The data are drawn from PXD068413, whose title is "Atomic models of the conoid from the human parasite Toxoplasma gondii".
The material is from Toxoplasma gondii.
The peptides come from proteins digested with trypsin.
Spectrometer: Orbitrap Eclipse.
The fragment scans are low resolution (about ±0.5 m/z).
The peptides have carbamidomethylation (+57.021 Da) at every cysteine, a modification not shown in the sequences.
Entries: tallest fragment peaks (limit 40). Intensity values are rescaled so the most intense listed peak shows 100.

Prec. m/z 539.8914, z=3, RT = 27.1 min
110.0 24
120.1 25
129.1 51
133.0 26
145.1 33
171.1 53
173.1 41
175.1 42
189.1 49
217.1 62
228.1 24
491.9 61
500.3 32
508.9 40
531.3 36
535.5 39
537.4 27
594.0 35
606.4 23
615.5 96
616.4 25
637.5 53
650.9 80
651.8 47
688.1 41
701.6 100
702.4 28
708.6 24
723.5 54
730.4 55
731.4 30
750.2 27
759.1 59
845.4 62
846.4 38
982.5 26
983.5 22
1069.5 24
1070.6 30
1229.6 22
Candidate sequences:
1) TDTACSHDSSFSFR (prob. 99%)
Molecular formula: C66H96N20O26S
Theoretical neutral mass: 1616.6525 Da
Mass error: -0.1 ppm
Cleavages seen: 9 of 13
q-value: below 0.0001
Source protein: Kinesin motor domain-containing protein (TGME49_267370, S8EYX5)
Location: 1635-1648
Precursor neutral mass: 1616.652 Da
Peak annotations: 110.0: imm. H | 120.1: imm. F | 175.1: y(1) | 189.1: a(2) | 217.1: b(2) | 491.9: y(8)^2 | 535.5: y(9)^2 | 606.4: y(10)-H2O^2 | 615.5: y(10)^2 | 650.9: y(11)^2 | 701.6: y(12)^2 | 730.4: y(6) | 731.4: y(6) isotope | 750.2: y(13)-H2O^2 or y(13)-NH3^2 | 759.1: y(13)^2 | 845.4: y(7) | 846.4: y(7) isotope | 982.5: y(8) | 1069.5: y(9) | 1229.6: y(10)